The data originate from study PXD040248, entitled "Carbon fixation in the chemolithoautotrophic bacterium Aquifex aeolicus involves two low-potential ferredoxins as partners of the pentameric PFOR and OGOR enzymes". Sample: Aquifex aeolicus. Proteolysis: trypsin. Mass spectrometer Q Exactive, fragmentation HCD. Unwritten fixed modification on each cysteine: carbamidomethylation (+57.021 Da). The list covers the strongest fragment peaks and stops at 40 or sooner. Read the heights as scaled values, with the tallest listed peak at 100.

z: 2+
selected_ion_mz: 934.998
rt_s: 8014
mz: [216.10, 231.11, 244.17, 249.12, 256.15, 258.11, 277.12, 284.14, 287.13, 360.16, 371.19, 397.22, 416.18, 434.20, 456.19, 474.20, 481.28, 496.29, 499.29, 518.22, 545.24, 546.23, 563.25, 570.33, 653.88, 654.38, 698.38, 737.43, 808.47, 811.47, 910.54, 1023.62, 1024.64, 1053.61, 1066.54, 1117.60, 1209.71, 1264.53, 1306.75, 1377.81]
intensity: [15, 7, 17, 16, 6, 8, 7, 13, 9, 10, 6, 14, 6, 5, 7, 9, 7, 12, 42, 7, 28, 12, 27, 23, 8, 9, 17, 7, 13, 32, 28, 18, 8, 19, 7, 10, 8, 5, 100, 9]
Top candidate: EFTNAPWLVIQAPGTPK
Match confidence: very strong, 99%
Mods: none; Elemental formula: C88H133N21O24; Monoisotopic mass: 1867.9832 Da; Explained intensity: 79%; Bonds covered: 10 of 16; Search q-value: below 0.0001; Species: Aquifex aeolicus; Observed mass: 1867.981 Da
Identified fragments: 1306.75 y12, 499.29 y5, 811.47 y8, 910.54 y9, 545.24 b5-18, 563.25 b5, 570.33 y6, 1023.62 y10, 244.17 y2, 698.38 y7, 249.12 a2, 216.10 internal TN, 397.22 internal PWL, 284.14 internal PW, 496.29 internal PWLV, 360.16 b3-18, 287.13 internal TNA, 474.20 b4-18, 654.38 y12^2+ iso1, 653.88 y12^2+, 1209.71 y11, 277.12 b2, 481.28 y5-18, 256.15 internal PW-28, 434.20 internal FTNA